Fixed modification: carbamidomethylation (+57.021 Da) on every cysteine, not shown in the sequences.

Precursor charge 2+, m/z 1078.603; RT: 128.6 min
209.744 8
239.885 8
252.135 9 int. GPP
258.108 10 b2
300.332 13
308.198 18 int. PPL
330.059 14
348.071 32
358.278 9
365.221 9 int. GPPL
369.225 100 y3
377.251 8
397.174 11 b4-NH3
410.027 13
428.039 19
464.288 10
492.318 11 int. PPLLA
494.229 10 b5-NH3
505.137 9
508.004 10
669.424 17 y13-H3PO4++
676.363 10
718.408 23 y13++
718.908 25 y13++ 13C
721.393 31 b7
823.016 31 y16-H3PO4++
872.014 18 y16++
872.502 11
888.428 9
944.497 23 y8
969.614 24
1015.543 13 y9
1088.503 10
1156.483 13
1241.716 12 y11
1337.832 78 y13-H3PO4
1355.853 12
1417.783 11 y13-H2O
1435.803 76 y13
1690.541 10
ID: QEVGPPLPPLLAPLIAT(+79.97)PPR
Confidence in the match: 0.90
Close rivals: nothing close
Mods: phosphorylation on T17 | Formula: C98H163N24O28P | Explained intensity: 68% | Bonds covered: 7 of 19 | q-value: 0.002 | From protein: Little elongation complex subunit 1 (ICE1, Q9Y2F5) | Protein positions: 1626-1645 | Order taken from the database: Q1-E2, V3-G4, P5-L7, P13-T17, P18-R20

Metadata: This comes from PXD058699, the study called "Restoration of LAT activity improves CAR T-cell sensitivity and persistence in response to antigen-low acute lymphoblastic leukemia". Organism of origin: Homo sapiens. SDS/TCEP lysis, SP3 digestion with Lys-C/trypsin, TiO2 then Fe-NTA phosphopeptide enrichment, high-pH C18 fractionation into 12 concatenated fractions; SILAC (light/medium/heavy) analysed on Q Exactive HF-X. The sample: strain: Jurkat (CD22BBz CAR clone) co-incubated with NALM6; material: cells; time: 15 min co-incubation; extract: phosphopeptides (TiO2 and Fe-NTA enrichment); fraction: high pH fraction 6. The peptides come from proteins digested with trypsin. MS2 spectra: HCD, acquired on Q Exactive HF-X.